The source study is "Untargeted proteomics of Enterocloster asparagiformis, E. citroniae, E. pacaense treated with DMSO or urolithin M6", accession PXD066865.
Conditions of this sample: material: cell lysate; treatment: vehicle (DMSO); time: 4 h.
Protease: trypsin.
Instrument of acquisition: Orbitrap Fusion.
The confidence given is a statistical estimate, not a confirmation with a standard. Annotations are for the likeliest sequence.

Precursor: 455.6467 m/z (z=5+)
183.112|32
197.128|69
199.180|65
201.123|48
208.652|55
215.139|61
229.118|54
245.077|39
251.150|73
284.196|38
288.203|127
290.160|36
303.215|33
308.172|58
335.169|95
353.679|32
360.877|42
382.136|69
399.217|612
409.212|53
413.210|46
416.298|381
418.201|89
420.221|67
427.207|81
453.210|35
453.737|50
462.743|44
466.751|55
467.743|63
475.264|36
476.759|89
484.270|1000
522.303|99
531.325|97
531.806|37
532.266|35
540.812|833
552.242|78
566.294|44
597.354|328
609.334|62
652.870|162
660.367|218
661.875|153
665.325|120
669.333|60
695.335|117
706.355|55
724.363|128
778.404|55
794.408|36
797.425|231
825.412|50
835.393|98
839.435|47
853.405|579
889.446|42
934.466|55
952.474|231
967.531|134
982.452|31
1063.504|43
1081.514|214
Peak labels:
| m/z | ion |
|---|---|
| 303.215 | y2 |
| 416.298 | y3 |
| 208.652 | y3++ |
| 531.325 | y4 |
| 660.367 | y5 |
| 797.425 | y6 |
| 399.217 | y6++ |
| 967.531 | y8 |
| 484.270 | y8++ |
| 540.812 | y9++ |
| 360.877 | y9+++ |
| 597.354 | y10++ |
| 661.875 | y11++ |
| 522.303 | b5 |
| 609.334 | b6 |
| 724.363 | b7 |
| 853.405 | b8 |
| 427.207 | b8++ |
| 952.474 | b9 |
| 1081.514 | b10 |
| 475.264 | y8-H2O++ |
| 531.806 | y9-H2O++ |
| 652.870 | y11-H2O++ |
| 706.355 | b7-H2O |
| 353.679 | b7-H2O++ |
| 835.393 | b8-H2O |
| 418.201 | b8-H2O++ |
| 934.466 | b9-H2O |
| 1063.504 | b10-H2O |
| 825.412 | a8 |
| 183.112 | internal-LS-H2O |
| 197.128 | internal-TL-H2O |
| 201.123 | internal-LS |
| 215.139 | internal-TL |
| 229.118 | internal-EV |
| 245.077 | internal-DE |
| 251.150 | internal-LH |
| 284.196 | internal-IIG |
| 308.172 | internal-GIH |
| 382.136 | internal-HED |
| 453.210 | internal-HLSD |
Proposed sequence: GTLHLSDEVEIIGIHEDIRK (near certain, 99%)
Error: -1.9 ppm | Bonds covered: 13 of 19 | Protein: Elongation factor Tu (tuf, A0ABV1DF22) | Position in protein: 237-256 | Protein's organism: Enterocloster hominis | Precursor neutral mass: 2273.197 Da